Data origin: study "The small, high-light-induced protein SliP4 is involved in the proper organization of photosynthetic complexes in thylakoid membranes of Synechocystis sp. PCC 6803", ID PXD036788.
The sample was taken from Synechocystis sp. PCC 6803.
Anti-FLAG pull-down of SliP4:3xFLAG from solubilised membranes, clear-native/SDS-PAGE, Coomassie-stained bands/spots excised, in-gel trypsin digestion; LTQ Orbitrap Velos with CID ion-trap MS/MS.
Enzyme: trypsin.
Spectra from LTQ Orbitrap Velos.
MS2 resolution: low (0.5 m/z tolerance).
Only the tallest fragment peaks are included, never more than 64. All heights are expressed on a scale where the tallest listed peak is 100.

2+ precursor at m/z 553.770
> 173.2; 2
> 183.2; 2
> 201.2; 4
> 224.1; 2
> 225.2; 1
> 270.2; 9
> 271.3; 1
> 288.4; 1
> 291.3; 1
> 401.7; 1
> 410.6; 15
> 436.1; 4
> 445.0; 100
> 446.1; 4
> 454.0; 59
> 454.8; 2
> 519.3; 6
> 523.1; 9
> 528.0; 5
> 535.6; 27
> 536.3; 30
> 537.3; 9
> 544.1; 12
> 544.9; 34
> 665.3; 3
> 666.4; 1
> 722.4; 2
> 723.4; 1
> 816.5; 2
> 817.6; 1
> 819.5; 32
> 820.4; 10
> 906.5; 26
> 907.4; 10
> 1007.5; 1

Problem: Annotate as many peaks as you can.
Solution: 291.3 y3+, 665.3 y7+, 722.4 y8+, 819.5 y9+, 410.6 y9++, 906.5 y10+, 454.0 y10++, 201.2 b2+, 816.5 b9+, 445.0 y10-H2O++, 183.2 b2-H2O+, 270.2 b3-H2O+, 173.2 a2+, 544.9 prec-H2O++, 666.4 y7+ isotope, 723.4 y8+ isotope, 820.4 y9+ isotope, 907.4 y10+ isotope

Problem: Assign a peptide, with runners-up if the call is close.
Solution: {"VTSPGSTADGSK": "secure"}

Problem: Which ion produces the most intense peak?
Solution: m/z 445.0 is identified as y10-H2O++, representing the last 10 residues (SPGSTADGSK), charge 2+ after loss of water.

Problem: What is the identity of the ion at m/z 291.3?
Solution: mz=291.3; ion=y3+; description=the last 3 residues (GSK), charge 1+

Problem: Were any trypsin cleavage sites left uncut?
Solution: No.

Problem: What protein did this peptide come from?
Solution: Sll1949 protein (sll1949, P73819), residues 95 to 106.